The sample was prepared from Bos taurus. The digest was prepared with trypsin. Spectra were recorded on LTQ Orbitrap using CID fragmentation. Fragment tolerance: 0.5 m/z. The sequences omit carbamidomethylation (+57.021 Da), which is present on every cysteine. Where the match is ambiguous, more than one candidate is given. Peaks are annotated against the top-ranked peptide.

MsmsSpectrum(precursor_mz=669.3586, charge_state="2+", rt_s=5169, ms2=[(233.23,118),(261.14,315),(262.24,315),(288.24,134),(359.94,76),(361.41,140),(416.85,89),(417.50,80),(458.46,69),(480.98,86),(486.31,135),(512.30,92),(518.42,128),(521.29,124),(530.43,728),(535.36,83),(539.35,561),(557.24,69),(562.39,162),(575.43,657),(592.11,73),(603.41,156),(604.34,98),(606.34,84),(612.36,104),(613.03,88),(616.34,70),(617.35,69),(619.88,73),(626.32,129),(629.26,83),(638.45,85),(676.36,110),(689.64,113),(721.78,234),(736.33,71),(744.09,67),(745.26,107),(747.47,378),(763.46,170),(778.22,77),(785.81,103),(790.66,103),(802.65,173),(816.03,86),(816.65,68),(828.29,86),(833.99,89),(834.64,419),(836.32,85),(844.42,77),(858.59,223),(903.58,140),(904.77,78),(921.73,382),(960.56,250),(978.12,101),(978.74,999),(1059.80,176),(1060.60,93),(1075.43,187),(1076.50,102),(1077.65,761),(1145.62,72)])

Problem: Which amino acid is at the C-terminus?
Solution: R = arginine.

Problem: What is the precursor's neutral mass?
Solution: It comes to 1336.703 Da, via (m/z − 1.00728) × 2.

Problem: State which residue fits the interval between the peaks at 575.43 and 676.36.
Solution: The spacing comes out at 100.93. That corresponds to threonine (T), residue mass 101.05.

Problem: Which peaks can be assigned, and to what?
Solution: a2 (233.23); b2 (261.14); y2 (288.24); y3 or b4 (417.50); b5-H2O (486.31); y4 (518.42); y11++ (539.35); y5-H2O (557.24); y5 (575.43); y12++ (613.03); y6 (676.36); y7 (747.47); b8 (763.46); b9-H2O (802.65); y8-H2O (816.65); y8 (834.64); b10-H2O or y9-H2O (903.58); y9 (921.73); y10-H2O (960.56); y10 (978.74); y11 (1077.65); b12-H2O (1145.62)

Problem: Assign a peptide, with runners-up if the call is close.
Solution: IFVGSSATGTELR, 0.99

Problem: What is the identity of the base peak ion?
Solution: The identity of the m/z 978.74 peak is y10: the last 10 residues (GSSATGTELR), charge 1+.

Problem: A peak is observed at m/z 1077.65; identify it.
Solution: Assignment for m/z 1077.65: y11, i.e. the last 11 residues (VGSSATGTELR), charge 1+.